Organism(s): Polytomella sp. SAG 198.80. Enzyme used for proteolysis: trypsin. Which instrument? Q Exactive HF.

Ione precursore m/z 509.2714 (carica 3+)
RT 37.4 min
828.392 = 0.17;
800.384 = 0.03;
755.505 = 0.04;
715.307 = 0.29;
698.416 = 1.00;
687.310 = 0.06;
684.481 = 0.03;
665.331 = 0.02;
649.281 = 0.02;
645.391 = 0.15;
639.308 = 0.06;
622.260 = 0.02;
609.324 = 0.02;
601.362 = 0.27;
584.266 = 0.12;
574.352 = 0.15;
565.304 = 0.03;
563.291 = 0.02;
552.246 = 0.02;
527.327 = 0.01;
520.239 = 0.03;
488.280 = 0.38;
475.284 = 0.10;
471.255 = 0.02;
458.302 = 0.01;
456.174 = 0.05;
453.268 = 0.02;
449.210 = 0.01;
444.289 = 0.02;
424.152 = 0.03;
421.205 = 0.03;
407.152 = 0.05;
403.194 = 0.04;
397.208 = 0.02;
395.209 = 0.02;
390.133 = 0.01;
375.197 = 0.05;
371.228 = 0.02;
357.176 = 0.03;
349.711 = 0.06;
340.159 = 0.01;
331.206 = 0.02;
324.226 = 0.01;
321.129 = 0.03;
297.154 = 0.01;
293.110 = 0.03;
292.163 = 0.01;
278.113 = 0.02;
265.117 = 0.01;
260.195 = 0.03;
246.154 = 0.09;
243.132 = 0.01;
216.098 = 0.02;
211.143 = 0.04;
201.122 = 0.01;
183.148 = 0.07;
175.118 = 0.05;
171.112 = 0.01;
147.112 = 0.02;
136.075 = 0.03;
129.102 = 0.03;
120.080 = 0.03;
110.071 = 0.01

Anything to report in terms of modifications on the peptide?
Modifications to report: none.

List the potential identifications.
KYEYMIPIIEAR (0.99)

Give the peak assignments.
immonium Y	136.075
y1	175.118
int. IP-CO	183.148
int. IP	211.143
int. IE	243.132
y2	246.154
int. YE-CO	265.117
b2	292.163
int. YE	293.110
int. IPI	324.226
y6(2+)	349.711
y3	375.197
b3-H2O	403.194
b3	421.205
int. EYM	424.152
int. PIIE	453.268
int. YEY	456.174
y4-NH3	471.255
y4	488.280
b4	584.266
y5	601.362
a5	687.310
y6	698.416
b5	715.307
b6	828.392

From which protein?
RNA helicase (PPAR00522_LOCUS5932, A0A7S0UVH6, Polytomella parva), residues 455 to 466.

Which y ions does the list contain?
y1, y2, y3, y4, y5 and y6.

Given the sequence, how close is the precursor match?
Using the theoretical m/z of 509.2743, one obtains an error of -5.7 ppm.

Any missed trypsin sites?
Cleavage was missed after K1, for a total of 1.